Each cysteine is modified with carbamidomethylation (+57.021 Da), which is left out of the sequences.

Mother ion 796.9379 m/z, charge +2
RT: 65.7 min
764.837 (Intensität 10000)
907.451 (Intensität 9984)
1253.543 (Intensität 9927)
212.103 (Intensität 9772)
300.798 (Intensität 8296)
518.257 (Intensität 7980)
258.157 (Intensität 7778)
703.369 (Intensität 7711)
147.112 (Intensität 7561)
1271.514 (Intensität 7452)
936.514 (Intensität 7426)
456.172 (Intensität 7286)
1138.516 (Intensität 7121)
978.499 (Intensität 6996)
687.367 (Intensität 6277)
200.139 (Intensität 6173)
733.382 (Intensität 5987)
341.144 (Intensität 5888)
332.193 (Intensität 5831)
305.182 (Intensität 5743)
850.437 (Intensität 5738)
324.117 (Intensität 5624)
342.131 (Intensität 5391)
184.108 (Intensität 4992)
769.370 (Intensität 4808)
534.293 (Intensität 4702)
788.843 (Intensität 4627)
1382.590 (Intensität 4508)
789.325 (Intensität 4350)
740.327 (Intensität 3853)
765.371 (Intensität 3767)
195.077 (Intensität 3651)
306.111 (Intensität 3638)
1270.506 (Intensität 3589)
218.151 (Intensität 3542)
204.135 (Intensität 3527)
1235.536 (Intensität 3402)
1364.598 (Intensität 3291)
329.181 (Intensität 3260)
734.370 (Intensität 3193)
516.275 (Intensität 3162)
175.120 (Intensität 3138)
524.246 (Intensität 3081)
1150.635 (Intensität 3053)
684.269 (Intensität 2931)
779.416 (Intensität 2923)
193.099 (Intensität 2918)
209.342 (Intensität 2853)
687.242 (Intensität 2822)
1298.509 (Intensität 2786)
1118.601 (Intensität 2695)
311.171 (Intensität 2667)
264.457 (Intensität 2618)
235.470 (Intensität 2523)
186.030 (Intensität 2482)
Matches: {"AKENTIYLQVQTGK": 0.90}
Modified residues: none | Formula: C70H117N19O23 | Calculated mass: 1591.8570 Da | Precursor error: +2.7 ppm | Share of listed intensity explained: 14% | Bond coverage: 7 of 13 | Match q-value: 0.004 | Measured neutral mass: 1591.861 Da | Order not shown by the fragments: A1-K2, T5-I6, Y7-Q11
Ion assignments:
mz,ion
147.112,y1
204.135,y2
305.182,y3
936.514,y8
1150.635,y10
200.139,b2
329.181,b3
311.171,b3-H2O

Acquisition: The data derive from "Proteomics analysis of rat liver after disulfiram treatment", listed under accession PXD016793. Organism(s): Rattus norvegicus. Recorded for this sample: strain: Sprague-Dawley; material: liver; treatment: none (standard diet alone); dose: 0 mg/kg body weight; medium: standard diet; time: 12 weeks. Digested with trypsin. The measurements used Q Exactive as the mass spectrometer and HCD for fragmentation.